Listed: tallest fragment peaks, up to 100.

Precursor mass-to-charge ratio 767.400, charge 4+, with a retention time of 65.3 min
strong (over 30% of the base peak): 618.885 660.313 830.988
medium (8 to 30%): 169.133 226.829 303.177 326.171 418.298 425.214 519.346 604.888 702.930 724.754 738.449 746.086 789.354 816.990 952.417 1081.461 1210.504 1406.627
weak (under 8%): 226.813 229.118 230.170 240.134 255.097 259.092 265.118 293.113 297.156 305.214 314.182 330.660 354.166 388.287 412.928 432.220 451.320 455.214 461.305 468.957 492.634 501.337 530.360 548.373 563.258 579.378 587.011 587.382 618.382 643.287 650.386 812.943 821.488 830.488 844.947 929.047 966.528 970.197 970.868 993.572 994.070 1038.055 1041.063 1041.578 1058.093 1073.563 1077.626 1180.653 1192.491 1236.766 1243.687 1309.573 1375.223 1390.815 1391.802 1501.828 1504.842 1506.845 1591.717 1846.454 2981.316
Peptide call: [TMTpro]-LTMGPK[TMTpro]PAAGQPVEEYEPMEQR (99%)
Modifications: a TMTpro tag on the N-terminus and a TMTpro tag on K6
Protein's organism: Bdellovibrio bacteriovorus
Precursor neutral mass: 3065.571 Da
Stretches of unproven order: G4-K6, P7-A8, G10-Q11, Q21-R22
Peak identities: 618.885 b6^2, 660.313 y5, 830.988 b11^2, 1210.504 y9, 952.417 y7, 702.930 b8^2, 789.354 y6, 1081.461 y8, 418.298 b1, 1406.627 y11, 303.177 y2, 738.449 b9^2, 425.214 internal PAAGQ, 519.346 b2, 326.171 internal PVE, 650.386 b3, 305.214 tag ion, 455.214 internal PVEE, 330.660 y5^2, 240.134 internal PAA, 1192.491 y9-18, 643.287 y5-17, 1309.573 y10, 259.092 internal EE, 1058.093 b15^2, 297.156 internal PAAG, 587.382 internal GPK[TMTpro], 530.360 internal PK[TMTpro], 432.220 y3, 994.070 b14^2 iso1, 293.113 internal EY, 563.258 y4, 265.118 internal EY-28, 929.047 b13^2, 501.337 b2-18, 229.118 internal VE, 1236.766 b6, 993.572 b14^2, 1591.717 y13

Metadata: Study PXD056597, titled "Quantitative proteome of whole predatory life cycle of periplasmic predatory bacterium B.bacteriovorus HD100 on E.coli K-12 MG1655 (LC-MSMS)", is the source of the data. Species of origin: Bdellovibrio bacteriovorus HD100. Conditions of this sample: strain: HD100 and K-12 MG1655; material: cell pellet; genotype: wild type; medium: Ca/HEPES buffer. Digestion protease: trypsin. Mass spectrometer: Orbitrap Fusion Lumos.